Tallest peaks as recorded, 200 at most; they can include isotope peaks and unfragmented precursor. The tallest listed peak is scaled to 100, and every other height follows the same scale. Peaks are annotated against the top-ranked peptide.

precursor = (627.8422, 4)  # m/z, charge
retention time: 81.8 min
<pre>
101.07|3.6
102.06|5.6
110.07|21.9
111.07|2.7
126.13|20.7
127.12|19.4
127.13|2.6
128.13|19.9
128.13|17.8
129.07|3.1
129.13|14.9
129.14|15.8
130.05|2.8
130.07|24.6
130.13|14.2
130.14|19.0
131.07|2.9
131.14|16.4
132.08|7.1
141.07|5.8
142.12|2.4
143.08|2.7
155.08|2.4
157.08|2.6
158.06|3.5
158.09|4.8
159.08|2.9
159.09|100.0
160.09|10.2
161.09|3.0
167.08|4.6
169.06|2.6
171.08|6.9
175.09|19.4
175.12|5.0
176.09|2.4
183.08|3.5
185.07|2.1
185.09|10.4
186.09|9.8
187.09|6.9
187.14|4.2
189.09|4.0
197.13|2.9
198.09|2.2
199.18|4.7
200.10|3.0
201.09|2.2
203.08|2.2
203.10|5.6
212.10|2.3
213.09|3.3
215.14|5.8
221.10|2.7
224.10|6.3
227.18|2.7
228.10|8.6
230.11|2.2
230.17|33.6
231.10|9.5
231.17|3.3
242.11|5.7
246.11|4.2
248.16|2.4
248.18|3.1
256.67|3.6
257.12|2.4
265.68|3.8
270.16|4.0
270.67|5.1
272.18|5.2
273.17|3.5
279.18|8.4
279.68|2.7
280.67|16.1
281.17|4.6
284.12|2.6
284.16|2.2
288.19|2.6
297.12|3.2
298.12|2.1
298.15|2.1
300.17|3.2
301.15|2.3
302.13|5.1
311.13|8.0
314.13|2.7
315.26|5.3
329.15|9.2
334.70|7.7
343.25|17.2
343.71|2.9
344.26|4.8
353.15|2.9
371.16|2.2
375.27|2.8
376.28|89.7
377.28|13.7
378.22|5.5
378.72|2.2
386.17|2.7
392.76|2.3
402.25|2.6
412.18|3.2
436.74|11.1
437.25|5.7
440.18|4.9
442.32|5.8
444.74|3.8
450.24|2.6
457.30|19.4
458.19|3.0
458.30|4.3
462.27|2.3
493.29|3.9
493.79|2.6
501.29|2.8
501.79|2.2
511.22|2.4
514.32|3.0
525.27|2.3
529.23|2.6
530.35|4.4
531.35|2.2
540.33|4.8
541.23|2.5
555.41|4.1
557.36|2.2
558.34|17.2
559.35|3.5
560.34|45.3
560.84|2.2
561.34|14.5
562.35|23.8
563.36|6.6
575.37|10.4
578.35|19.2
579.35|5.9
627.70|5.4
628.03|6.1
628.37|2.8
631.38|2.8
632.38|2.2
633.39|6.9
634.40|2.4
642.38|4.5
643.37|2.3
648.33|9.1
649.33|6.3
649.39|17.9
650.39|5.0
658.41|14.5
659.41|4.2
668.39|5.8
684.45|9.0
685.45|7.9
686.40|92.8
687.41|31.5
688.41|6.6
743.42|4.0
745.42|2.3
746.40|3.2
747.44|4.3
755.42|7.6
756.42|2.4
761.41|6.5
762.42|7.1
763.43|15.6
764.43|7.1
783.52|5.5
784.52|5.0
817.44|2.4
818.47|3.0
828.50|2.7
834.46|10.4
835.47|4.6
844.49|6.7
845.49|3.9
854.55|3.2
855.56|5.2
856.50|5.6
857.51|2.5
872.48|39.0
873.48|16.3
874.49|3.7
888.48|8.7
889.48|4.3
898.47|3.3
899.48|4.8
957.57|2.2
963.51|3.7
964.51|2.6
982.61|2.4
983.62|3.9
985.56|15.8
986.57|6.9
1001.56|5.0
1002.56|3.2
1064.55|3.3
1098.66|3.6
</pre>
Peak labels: 376.28 -> y1; 578.35 -> y2; 649.39 -> y3; 763.43 -> y4; 834.46 -> y5; 963.51 -> y6; 1064.55 -> y7; 343.25 -> b1; 457.30 -> b2; 558.34 -> b3; 686.40 -> b4; 872.48 -> b5; 985.56 -> b6; 1098.66 -> b7; 560.34 -> y2-H2O; 631.38 -> y3-H2O; 745.42 -> y4-H2O; 746.40 -> y4-NH3; 817.44 -> y5-NH3; 540.33 -> b3-H2O; 668.39 -> b4-H2O; 315.26 -> a1; 530.35 -> a3; 658.41 -> a4; 844.49 -> a5; 957.57 -> a6; 141.07 -> int. GT-H2O; 158.09 -> int. AN-CO; 159.08 -> int. GT; 161.09 -> int. TS-CO; 171.08 -> int. TS-H2O; 183.08 -> int. EA-H2O; 185.09 -> int. TT-H2O; 186.09 -> int. AN; 187.14 -> int. LT-CO; 189.09 -> int. TS; 197.13 -> int. LT-H2O; 199.18 -> int. LL-CO; 201.09 -> int. EA; 203.10 -> int. TT; 212.10 -> int. TQ-H2O; 213.09 -> int. TE-H2O; 215.14 -> int. LT; 227.18 -> int. LL; 228.10 -> int. TSG-H2O; 230.11 -> int. TQ; 231.10 -> int. TE; 246.11 -> int. TSG; 257.12 -> int. ANA; 272.18 -> int. WL-CO; 284.12 -> int. TEA-H2O; 300.17 -> int. WL; 302.13 -> int. TEA; 386.17 -> int. EANA; 101.07 -> Q immonium; 102.06 -> E immonium; 159.09 -> W immonium; 230.17 -> whole tag; 126.13 -> reporter; 127.12 -> reporter; 127.13 -> reporter; 128.13 -> reporter; 128.13 -> reporter; 129.13 -> reporter; 129.14 -> reporter; 130.13 -> reporter; 130.14 -> reporter; 131.14 -> reporter; 160.09 -> W immonium 13C; 231.17 -> whole tag 13C; 344.26 -> b1 13C; 377.28 -> y1 13C; 458.30 -> b2 13C; 531.35 -> a3 13C; 559.35 -> b3 13C; 561.34 -> y2-H2O 13C; 579.35 -> y2 13C; 632.38 -> y3-H2O 13C; 650.39 -> y3 13C; 659.41 -> a4 13C; 687.41 -> b4 13C; 688.41 -> b4 13C2; 764.43 -> y4 13C; 835.47 -> y5 13C; 845.49 -> a5 13C; 873.48 -> b5 13C; 874.49 -> b5 13C2; 964.51 -> y6 13C; 986.57 -> b6 13C
What it could be:
- (tmt)-INTQWLLTSGTTEANAW(ox)K(tmt) - 75%

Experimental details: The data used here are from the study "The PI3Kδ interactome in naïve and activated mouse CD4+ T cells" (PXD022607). In terms of species, the sample is from Mus musculus. The sample: material: CD4+ T cell blasts; extract: streptavidin affinity purification; mixed: p110δ-AviTag vs control pull-down, unstimulated vs TCR-stimulated. The peptides result from digestion with trypsin. Data were collected with HCD fragmentation on Q Exactive Plus.